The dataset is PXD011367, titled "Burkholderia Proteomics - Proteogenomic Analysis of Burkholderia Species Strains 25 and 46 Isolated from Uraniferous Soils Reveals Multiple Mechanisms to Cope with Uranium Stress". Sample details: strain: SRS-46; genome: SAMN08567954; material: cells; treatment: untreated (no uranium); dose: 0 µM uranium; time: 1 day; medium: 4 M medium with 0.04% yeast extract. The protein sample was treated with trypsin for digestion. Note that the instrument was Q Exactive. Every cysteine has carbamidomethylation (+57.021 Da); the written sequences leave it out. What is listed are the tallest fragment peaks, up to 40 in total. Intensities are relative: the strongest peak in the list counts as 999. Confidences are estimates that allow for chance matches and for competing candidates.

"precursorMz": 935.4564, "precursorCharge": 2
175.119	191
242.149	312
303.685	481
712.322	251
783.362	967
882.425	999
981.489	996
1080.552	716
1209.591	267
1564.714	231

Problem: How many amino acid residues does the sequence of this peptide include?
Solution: It contains 17 residues.

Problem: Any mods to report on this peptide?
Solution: Modified: yes (oxidation on M4).

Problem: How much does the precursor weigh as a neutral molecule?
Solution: Multiplying (m/z − 1.00728) by 2 gives a neutral mass of 1868.898 Da.

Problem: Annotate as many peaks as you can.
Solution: y1 175.12, y6 712.32, y7 783.36, y8 882.43, y9 981.49, y10 1080.55, y11 1209.59, b2 242.15

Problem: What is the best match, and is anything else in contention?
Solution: IQGM[Oxidation]NTEVVVATGYTDR (prob. 0.99)